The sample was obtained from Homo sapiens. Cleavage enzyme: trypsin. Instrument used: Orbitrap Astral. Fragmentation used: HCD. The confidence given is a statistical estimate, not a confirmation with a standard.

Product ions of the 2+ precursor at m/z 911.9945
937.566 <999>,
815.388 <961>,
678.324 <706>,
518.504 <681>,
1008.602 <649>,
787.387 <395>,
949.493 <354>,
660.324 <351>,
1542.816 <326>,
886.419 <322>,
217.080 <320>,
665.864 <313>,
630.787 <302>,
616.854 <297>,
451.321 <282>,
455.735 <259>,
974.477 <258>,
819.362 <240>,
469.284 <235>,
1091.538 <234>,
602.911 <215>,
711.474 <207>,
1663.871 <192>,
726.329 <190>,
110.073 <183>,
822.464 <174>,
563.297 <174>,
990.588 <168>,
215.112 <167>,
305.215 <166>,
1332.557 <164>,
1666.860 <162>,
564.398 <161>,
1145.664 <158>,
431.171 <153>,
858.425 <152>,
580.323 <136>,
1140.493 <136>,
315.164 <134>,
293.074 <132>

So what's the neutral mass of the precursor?
With 1.00728 as the proton mass, (m/z − 1.00728) × 2 = 1821.974 Da.

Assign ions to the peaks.
451.321 [y1], 564.398 [y2], 711.474 [y3], 937.566 [y5], 469.284 [y5^2], 1008.602 [y6], 1145.664 [y7], 563.297 [b2], 678.324 [b3], 815.388 [b4], 886.419 [b5], 990.588 [y6-H2O], 660.324 [b3-H2O], 787.387 [a4], 858.425 [a5], 110.073 [immonium H], 305.215 [cleaved tag]

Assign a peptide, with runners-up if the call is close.
[+304.2071]-EEDHAPEFIK[+304.2071]
Match confidence: 0.99
Runners-up: none found

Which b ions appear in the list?
b2, b3, b4 and b5.